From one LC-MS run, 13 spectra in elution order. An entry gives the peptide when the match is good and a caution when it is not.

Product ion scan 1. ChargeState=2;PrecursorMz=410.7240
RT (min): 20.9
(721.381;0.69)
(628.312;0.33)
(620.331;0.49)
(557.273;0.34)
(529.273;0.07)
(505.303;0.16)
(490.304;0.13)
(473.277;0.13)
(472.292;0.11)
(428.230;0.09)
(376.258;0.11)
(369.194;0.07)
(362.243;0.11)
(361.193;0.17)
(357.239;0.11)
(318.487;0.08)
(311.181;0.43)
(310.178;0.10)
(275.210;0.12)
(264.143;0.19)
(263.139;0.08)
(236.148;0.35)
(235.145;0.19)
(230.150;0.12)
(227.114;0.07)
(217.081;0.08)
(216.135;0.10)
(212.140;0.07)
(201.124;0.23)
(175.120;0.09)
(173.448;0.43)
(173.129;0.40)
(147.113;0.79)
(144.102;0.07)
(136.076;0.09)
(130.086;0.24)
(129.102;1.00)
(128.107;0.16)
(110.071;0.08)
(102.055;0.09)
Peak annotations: 147.113 -> y1 +K | 275.210 -> y2 +K | 376.258 -> y3 +T | 505.303 -> y4 +E | 620.331 -> y5 +D | 201.124 -> b2 +LS | 129.102 -> y1-H2O | 130.086 -> y1-NH3 | 173.129 -> a2 | 102.055 -> imm. E
Candidate: LSDETKK
How sure: 85%
Mods: none
Chemical formula: C34H61N9O14
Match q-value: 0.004

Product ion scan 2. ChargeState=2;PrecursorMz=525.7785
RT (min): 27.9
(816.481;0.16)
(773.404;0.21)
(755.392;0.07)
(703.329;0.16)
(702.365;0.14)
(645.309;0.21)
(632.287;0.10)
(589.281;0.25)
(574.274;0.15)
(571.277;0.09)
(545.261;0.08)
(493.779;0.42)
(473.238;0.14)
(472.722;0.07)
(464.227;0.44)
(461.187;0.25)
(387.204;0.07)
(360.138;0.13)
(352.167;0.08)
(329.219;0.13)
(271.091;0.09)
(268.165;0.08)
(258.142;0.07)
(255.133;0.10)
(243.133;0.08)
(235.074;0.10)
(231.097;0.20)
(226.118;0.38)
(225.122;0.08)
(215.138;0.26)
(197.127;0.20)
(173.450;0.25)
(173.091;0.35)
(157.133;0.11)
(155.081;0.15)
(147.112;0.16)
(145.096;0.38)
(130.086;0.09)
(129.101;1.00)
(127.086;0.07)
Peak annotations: 147.112 -> y1 +K | 816.481 -> y7 | 235.074 -> b2 +SM(+15.99) | 129.101 -> y1-H2O | 130.086 -> y1-NH3 | 258.142 -> y2-H2O | 493.779 -> precursor-CH4SO 2+
Candidate: SM(+15.99)IKEAVEK
How sure: 30%

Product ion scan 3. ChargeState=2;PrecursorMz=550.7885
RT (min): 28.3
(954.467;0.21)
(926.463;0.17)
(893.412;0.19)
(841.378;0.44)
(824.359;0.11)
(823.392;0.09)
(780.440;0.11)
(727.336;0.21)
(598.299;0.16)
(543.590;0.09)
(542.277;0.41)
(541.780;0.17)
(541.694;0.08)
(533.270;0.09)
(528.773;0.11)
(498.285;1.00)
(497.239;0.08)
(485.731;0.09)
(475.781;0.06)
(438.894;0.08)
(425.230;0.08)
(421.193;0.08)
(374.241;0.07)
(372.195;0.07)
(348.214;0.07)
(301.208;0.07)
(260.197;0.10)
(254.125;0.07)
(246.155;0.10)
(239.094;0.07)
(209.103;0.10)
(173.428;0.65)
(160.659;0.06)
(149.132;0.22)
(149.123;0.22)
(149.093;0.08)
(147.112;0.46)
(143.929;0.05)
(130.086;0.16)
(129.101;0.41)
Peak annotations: 147.112 -> y1 +K | 260.197 -> y2 +L | 374.241 -> y3 +N | 372.195 -> b3 +NRT | 598.299 -> b5 +PE | 727.336 -> b6 +E | 841.378 -> b7 +N | 421.193 -> b7 2+ | 954.467 -> b8 +L | 129.101 -> y1-H2O | 130.086 -> y1-NH3 | 254.125 -> b2-NH3 | 824.359 -> b7-NH3 | 926.463 -> a8 | 541.780 -> precursor-H2O 2+ | 542.277 -> precursor-NH3 2+
Candidate: NRTPEENLK
How sure: 90%
Mods: none
Chemical formula: C45H77N15O17
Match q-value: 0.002

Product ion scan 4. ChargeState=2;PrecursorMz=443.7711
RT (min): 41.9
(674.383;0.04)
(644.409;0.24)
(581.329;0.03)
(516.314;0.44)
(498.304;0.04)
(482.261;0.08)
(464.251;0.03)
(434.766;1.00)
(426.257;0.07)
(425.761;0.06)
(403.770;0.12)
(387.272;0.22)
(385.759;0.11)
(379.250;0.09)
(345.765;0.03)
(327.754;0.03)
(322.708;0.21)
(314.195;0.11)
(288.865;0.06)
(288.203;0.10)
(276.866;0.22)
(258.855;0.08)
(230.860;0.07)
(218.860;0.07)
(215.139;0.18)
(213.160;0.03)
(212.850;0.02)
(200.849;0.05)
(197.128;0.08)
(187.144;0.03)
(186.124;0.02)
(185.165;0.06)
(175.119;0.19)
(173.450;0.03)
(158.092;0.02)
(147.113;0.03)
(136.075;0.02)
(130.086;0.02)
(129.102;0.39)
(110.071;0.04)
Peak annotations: 175.119 -> y1 +R | 288.203 -> y2 +I | 387.272 -> y3 +V | 516.314 -> y4 +E | 644.409 -> y5 +K | 322.708 -> y5 2+ | 379.250 -> y6 2+ +L | 158.092 -> y1-NH3 | 498.304 -> y4-H2O | 314.195 -> y5-NH3 2+ | 482.261 -> b4-H2O | 581.329 -> b5-H2O | 215.139 -> a2 | 434.766 -> precursor-H2O 2+ | 185.165 -> int. VI-CO | 213.160 -> int. VI
Candidate: ELKEVIR
How sure: 98%
Mods: none
Chemical formula: C39H71N11O12
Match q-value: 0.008

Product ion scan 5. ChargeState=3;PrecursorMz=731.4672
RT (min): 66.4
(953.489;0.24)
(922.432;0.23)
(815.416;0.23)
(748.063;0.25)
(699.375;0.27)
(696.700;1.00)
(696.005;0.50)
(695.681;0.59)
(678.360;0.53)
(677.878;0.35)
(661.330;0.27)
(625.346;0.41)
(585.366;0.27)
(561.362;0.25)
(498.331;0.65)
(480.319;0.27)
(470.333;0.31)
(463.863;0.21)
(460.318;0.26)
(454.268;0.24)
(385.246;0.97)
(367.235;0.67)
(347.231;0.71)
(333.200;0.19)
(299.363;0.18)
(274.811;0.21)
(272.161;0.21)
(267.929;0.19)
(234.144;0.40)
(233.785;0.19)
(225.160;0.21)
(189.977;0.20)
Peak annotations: none
Candidate: no peptide assigned

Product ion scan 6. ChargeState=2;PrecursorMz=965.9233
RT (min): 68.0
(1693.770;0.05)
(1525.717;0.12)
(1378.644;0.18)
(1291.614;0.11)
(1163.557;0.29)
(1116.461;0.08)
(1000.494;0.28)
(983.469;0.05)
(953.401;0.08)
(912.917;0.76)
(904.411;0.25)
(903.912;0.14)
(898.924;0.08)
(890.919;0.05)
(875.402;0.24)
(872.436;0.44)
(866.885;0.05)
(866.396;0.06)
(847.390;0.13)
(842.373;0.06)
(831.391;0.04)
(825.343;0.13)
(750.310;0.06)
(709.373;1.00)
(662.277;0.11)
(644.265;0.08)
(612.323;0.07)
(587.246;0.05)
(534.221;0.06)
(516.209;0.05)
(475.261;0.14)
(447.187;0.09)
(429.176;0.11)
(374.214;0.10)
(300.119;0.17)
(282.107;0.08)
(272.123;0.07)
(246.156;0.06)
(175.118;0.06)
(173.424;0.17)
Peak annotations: none
Candidate: no reliable match

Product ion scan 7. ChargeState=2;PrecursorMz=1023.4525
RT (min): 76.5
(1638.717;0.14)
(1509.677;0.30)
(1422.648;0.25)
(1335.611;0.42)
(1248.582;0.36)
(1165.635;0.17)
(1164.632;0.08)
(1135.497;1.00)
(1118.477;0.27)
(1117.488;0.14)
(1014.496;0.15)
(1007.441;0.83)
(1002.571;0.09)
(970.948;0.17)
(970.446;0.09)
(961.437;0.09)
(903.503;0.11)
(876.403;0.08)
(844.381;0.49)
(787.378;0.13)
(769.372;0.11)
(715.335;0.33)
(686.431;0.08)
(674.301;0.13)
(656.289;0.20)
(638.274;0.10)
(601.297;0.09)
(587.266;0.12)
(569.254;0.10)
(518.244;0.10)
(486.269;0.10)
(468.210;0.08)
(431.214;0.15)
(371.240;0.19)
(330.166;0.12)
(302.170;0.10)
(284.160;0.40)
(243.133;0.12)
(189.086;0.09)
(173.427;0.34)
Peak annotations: none
Candidate: none found

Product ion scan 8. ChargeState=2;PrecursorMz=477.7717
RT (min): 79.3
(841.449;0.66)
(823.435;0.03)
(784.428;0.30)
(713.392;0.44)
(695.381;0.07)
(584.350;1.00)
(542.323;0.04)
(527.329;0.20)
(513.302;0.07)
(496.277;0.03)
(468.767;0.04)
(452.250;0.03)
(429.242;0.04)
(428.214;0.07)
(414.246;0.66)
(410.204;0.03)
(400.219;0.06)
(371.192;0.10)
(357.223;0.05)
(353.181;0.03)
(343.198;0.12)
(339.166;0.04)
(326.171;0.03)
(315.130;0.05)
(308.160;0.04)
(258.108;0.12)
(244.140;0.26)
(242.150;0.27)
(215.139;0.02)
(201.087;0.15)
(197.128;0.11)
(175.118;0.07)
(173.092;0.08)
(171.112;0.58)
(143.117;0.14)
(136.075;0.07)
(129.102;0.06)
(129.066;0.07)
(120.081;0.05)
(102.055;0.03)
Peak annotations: 175.118 -> y1 +R | 713.392 -> y6 | 784.428 -> y7 +A | 841.449 -> y8 +G | 171.112 -> b2 +LG | 242.150 -> b3 +A | 695.381 -> y6-H2O | 823.435 -> y8-H2O | 143.117 -> a2 | 468.767 -> precursor-H2O 2+ | 129.066 -> int. GA | 173.092 -> int. AE-CO | 201.087 -> int. AE | 102.055 -> imm. E
Candidate: LGAPLQAER
How sure: 70%

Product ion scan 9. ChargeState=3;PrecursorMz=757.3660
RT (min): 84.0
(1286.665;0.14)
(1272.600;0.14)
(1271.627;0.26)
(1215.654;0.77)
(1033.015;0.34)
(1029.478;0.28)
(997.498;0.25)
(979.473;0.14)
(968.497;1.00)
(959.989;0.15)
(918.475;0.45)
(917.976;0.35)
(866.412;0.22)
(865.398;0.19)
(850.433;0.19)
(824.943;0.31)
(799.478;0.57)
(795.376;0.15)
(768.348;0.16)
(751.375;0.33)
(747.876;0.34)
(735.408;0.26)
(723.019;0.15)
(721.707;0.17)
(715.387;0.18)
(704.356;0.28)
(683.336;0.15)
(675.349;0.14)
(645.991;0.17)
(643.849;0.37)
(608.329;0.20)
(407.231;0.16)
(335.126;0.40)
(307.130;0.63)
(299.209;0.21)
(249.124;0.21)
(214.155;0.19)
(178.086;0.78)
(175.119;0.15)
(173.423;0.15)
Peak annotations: none
Candidate: no peptide assigned

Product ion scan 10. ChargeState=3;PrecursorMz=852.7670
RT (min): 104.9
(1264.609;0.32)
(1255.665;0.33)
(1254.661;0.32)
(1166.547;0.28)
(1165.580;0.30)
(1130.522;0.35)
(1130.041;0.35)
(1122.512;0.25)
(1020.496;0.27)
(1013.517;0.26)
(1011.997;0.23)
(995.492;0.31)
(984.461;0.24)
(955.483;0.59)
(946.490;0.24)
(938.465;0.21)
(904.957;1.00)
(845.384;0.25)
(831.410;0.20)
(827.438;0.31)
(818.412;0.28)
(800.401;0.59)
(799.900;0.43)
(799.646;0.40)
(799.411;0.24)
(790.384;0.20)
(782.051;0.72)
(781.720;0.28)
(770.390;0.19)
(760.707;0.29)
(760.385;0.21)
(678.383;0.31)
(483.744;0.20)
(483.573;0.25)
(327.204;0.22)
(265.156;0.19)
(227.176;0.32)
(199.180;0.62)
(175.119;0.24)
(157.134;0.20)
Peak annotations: 678.383 -> y6 | 1254.661 -> y11 | 904.957 -> y17 2+ | 955.483 -> y18 2+ +T | 1130.041 -> y21 2+ +GYE | 227.176 -> b2 +IL | 827.438 -> b8-H2O | 199.180 -> a2 | 1255.665 -> y11 isotope
Candidate: ILAGYETPDEGGVYLDGKPLSAYK
How sure: 90%
Mods: none
Chemical formula: C117H178N26O38
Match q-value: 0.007

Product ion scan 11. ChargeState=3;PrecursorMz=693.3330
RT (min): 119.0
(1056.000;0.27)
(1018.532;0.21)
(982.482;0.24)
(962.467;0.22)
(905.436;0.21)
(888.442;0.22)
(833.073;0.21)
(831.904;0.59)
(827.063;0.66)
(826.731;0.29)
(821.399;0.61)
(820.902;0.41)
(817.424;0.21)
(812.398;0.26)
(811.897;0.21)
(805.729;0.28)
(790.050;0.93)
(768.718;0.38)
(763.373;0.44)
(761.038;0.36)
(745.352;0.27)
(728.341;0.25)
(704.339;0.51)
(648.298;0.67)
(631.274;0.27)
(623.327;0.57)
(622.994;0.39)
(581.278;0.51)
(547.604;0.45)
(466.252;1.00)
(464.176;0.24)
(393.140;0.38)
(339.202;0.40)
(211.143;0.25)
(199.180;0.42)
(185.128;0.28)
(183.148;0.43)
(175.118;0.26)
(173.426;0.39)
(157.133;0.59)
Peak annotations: none
Candidate: no reliable match

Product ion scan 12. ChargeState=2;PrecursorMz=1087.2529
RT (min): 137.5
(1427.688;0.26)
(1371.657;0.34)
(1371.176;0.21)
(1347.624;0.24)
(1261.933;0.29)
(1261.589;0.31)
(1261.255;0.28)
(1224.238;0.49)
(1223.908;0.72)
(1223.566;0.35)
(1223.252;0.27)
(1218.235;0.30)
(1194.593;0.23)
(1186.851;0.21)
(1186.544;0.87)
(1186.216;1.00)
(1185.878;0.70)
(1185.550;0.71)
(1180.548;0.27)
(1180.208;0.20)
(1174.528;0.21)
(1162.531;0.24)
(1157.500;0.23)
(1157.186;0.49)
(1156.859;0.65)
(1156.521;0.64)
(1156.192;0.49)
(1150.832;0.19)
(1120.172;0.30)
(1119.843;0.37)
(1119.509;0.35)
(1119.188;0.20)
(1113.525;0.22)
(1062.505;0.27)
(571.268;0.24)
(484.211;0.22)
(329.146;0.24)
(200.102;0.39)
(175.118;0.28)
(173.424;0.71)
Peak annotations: none
Candidate: no confident match

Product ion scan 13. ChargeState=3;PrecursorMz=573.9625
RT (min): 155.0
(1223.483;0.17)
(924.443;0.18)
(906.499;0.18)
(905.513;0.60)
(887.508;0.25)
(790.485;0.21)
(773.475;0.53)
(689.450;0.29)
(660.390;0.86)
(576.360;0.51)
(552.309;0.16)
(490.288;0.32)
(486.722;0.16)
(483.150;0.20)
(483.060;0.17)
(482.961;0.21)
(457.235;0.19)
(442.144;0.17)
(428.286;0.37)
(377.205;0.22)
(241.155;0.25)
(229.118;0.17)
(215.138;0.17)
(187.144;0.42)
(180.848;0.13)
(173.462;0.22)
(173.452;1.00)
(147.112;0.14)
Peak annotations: 147.112 -> y1 +K | 377.205 -> y3 +TE | 490.288 -> y4 +I | 660.390 -> y6 +GI | 773.475 -> y7 +L | 215.138 -> b2 +TI | 187.144 -> a2
Candidate: TIEDLC[+58.0055]DVLGIITEK
How sure: 90%

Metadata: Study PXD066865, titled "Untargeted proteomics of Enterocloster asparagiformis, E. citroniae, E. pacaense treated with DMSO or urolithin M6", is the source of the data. Sample details: material: cell lysate; treatment: vehicle (DMSO); time: 4 h. Digestion of the proteins employed trypsin. MS used: Orbitrap Fusion.